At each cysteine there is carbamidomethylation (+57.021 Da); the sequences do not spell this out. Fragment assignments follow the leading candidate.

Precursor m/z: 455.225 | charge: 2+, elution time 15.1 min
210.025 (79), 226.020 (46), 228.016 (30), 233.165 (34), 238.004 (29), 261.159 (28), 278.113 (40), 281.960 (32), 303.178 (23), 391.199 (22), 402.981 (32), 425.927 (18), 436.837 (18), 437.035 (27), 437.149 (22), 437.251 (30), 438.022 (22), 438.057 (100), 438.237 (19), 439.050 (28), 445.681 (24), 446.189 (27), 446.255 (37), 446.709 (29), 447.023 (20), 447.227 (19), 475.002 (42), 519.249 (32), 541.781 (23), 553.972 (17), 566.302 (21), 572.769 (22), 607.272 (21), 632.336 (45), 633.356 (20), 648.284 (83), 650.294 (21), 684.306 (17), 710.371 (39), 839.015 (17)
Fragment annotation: {"y2": 303.18, "y4": 519.25, "y5": 632.34, "b2": 278.11, "b3": 391.20, "b5": 607.27, "parent-NH3^2": 446.71}
Best hit: YNITDQR
Reliability: leaning, 65%

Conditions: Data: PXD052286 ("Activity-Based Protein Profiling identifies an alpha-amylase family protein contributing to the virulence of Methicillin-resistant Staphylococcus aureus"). Biological source: Staphylococcus aureus. Recorded for this sample: strain: USA300 JE2; material: cells; medium: tryptic soy agar with 100 mM MgCl2; time: 24 h growth; extract: streptavidin enrichment of probe-labelled proteins. Protease used: trypsin. Mass spectrometer: LTQ Orbitrap. Fragmentation method: CID.